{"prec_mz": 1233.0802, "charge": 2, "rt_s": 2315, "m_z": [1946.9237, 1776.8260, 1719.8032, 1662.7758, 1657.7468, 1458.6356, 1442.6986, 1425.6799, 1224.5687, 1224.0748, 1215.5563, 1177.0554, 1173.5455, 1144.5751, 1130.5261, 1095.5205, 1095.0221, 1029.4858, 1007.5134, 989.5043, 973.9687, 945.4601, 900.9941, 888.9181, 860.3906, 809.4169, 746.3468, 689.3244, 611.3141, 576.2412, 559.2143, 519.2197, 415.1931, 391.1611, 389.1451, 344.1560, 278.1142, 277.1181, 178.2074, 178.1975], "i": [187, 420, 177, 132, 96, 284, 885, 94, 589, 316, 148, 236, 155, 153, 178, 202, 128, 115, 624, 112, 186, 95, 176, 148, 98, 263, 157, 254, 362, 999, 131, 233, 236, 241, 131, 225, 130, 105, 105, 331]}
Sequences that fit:
1) [Acetyl]-AYNQGLGGGYPNSHPTPTPVAHST [very high]
Modified residues: acetylation on the N-terminus | Formula: C108H157N31O36 | Theoretical neutral mass: 2464.1408 Da | Precursor mass error: +2.1 ppm | Explained intensity: 86% | Cleavages seen: 16 of 23 | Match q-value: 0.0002 | From protein: Tubby C-terminal domain-containing protein (LOC112290010, A9T2I3) | Protein's organism: Physcomitrium patens | Order not fixed by the main ion series: A1-Y2, P11-S13, P15-T16, P17-T18, P19-V20, H22-S23
Annotated peaks: y(3) at 344.1560; y(4) at 415.1931; y(6) at 611.3141; y(8) at 809.4169; y(10) at 1007.5134; y(11) at 1144.5751; y(14) at 1442.6986; y(16) at 1662.7758; y(17) at 1719.8032; y(18) at 1776.8260; y(18)^2+ at 888.9181; y(19)^2+ at 945.4601; y(20) at 1946.9237; y(20)^2+ at 973.9687; y(22)^2+ at 1095.0221; b(2) at 277.1181; b(3) at 391.1611; b(4) at 519.2197; b(5) at 576.2412; b(6) at 689.3244; b(7) at 746.3468; b(9) at 860.3906; b(14) at 1458.6356; b(23)^2+ at 1173.5455; y(10)-H2O at 989.5043; y(14)-NH3 at 1425.6799; y(21)-NH3^2+ at 1029.4858; b(5)-NH3 at 559.2143; p-H2O^2+ at 1224.0748; p-NH3^2+ at 1224.5687; int. YN at 278.1142; y(22)^2+ isotope at 1095.5205

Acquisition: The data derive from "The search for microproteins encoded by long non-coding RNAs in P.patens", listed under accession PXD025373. organism=Physcomitrium patens. Conditions of this sample: material: gametophore; extract: endogenous peptides. No protease step here; the peptides were measured undigested. Spectra were acquired by HCD fragmentation; the instrument was Q Exactive HF.